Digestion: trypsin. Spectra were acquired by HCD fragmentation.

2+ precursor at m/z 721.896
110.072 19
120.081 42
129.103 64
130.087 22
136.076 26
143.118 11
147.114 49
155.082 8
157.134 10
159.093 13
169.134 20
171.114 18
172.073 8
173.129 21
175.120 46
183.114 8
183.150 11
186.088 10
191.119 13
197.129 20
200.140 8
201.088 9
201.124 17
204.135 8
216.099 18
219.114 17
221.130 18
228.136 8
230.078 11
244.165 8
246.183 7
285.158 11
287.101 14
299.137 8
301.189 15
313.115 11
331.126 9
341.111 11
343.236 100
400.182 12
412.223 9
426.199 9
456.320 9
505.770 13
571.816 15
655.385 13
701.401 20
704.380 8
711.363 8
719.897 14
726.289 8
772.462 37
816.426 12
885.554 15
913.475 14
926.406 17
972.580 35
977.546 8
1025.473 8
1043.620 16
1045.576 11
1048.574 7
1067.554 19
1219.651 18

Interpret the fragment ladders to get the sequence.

The precursor ion (m/z 721.896, charge 2+) has a neutral mass of 1441.777 Da.

y series from the C-terminal end, starting value H2O + H+ (19.018):
y1 147.114: +128.096 = K
y2 246.183: +99.069 = V
y3 343.236: +97.053 = P
y4 456.320: +113.084 = L/I
y? 772.462: +316.142 = a stretch of undetermined residues
y? 885.554: +113.092 = L/I
y? 972.580: +87.026 = S
y? 1043.620: +71.040 = A
Gap between the last y ion and the whole peptide (MH+): 399.16 = a stretch of undetermined residues

b ladder, starting at 1.007 for a proton, read from the N-terminus:
b2 171.114: +170.107 = perhaps A + V, or G + L/I (order unknown)
b3 285.158: +114.044 = N
b4 400.182: +115.024 = D

Partial sequence: [gap 170.107]NDASL[gap 316.142]LPVK. Any L could be I.

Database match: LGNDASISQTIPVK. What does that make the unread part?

170.107 = LG (calculated 170.106)
316.142 = SQT (calculated 316.138)
Whole peptide: calculated 1441.778 Da, measured 1441.777.

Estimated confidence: near certain
Ion assignments: 147.114 (y1), 246.183 (y2), 343.236 (y3), 456.320 (y4), 772.462 (y7), 885.554 (y8), 972.580 (y9), 1043.620 (y10), 171.114 (b2), 285.158 (b3), 400.182 (b4), 129.103 (y1-H2O), 130.087 (y1-NH3), 143.118 (a2), 287.101 (int. GND)